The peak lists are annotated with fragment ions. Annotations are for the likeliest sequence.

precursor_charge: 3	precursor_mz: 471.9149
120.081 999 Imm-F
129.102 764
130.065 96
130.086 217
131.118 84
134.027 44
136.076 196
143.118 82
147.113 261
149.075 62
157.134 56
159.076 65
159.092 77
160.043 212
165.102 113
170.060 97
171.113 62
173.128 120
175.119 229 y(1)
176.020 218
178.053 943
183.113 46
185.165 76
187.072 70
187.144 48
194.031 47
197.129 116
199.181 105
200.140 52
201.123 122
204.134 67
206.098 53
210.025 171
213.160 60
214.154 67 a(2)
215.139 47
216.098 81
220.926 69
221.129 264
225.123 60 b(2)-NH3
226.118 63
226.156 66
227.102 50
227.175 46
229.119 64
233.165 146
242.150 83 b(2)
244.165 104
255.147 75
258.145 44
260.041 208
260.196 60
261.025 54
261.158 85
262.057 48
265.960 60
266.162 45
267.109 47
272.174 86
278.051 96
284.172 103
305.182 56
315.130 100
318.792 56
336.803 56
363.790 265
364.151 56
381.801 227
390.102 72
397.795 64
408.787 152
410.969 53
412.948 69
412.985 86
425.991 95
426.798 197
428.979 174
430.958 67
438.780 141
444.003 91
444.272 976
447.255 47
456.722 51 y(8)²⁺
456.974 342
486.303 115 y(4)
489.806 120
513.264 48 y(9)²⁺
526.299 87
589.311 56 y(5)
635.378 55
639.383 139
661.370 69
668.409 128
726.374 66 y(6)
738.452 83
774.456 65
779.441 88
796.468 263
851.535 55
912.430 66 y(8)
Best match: LQFIADHCPTLR
How sure: 0.85
Mods: none; From protein: COP9 signalosome complex subunit 1 (GPS1, Q13098); Organism: Homo sapiens; Measured neutral mass: 1412.723 Da; Stretches of unproven order: L1-Q2, A5-D6, P9-L11

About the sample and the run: The sample was sourced from Homo sapiens. The sample: material: oocyte (single cell); time: germinal vesicle stage; treatment: none (immature). Enzyme used for proteolysis: trypsin. Fragmentation by HCD; spectra measured on Q Exactive HF.